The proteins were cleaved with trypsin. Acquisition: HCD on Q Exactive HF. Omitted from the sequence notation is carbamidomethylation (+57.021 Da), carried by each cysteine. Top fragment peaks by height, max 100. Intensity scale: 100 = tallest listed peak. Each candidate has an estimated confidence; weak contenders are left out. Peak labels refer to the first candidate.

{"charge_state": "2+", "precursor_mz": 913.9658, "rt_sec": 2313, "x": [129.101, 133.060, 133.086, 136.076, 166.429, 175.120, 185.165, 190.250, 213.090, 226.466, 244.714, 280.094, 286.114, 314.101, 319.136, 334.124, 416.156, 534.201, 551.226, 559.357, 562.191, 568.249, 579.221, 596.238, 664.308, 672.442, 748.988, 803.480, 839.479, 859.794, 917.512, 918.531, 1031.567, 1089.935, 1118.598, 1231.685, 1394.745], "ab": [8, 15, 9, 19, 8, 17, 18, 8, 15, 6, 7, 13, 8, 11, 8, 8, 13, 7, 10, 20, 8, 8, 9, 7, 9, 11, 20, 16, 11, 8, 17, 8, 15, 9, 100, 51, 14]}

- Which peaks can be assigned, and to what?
  175.120: y1+ +R, 559.357: y5+, 672.442: y6+ +I, 803.480: y7+ +M, 917.512: y8+ +N, 1031.567: y9+ +N, 1118.598: y10+ +S, 1231.685: y11+ +I, 1394.745: y12+ +Y, 319.136: b3+ +FGN, 596.238: b5+ +NY, 416.156: b4-NH3+, 579.221: b5-NH3+, 568.249: a5+, 286.114: GNN internal, 136.076: imm. Y

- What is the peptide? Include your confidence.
  FGNNYISNNMISALLR
Estimated confidence: 99%

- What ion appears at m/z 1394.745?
  You are looking at y12+ at m/z 1394.745, which corresponds to the last 12 residues (YISNNMISALLR), charge 1+.

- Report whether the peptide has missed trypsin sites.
  No.